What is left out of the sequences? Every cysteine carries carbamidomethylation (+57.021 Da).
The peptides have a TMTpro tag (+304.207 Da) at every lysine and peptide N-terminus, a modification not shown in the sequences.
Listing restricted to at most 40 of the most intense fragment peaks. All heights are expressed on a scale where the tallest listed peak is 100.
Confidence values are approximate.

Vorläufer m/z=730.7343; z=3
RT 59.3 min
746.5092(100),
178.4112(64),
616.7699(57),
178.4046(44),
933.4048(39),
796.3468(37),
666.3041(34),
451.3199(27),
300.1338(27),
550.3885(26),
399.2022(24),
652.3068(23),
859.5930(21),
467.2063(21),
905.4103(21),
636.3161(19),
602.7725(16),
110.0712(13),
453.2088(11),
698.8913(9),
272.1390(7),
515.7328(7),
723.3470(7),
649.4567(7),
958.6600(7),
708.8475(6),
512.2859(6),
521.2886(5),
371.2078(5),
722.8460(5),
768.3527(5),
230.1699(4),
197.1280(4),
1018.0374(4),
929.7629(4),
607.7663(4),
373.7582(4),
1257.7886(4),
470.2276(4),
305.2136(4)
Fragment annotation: y(4) = 746.5092, b(7)(2+) = 616.7699, b(5) = 933.4048, b(4) = 796.3468, b(8)(2+) = 666.3041, y(1) = 451.3199, internal PW[+15.9949] = 300.1338, y(2) = 550.3885, internal PW[+15.9949]V = 399.2022, y(5) = 859.5930, b(5)(2+) = 467.2063, a(5) = 905.4103, b(3) = 636.3161, imm(H) = 110.0712, internal PW[+15.9949]-28 = 272.1390, b(6)(2+) = 515.7328, b(9)(2+) M+1 = 723.3470, y(3) = 649.4567, y(6) = 958.6600, internal PW[+15.9949]VL = 512.2859, b(2) = 521.2886, b(9)(2+) = 722.8460, a(4) = 768.3527, internal PV = 197.1280, b(7)-18(2+) = 607.7663, y(4)(2+) = 373.7582, y(8) = 1257.7886, cleaved tag = 305.2136
Proposed peptide: TDDCHPW[+15.9949]VLPVVK
Assignment confidence: probable
Modified residues: oxidation on W7 | Theoretical neutral mass: 2189.1800 Da | Precursor error: +0.5 ppm | Explained intensity: 74% | From protein: Aspartate aminotransferase, cytoplasmic (GOT1, P17174) | Location: 43-55 | Protein's organism: Homo sapiens | Stretches of unproven order: T1-D2

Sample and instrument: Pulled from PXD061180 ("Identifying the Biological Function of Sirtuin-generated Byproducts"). The sample was prepared from Homo sapiens. Conditions of this sample: strain: HCT116; material: cell lysate; extract: soluble fraction after 48-58 °C heat gradient; multiplexed treatments: water control, O-acetyl-ADP-ribose, ADP-ribose, nicotinamide, NAD, AMP (1 mM each). Proteolysis: trypsin. The mass spectrometer used was Orbitrap Fusion Lumos, with HCD as the fragmentation method.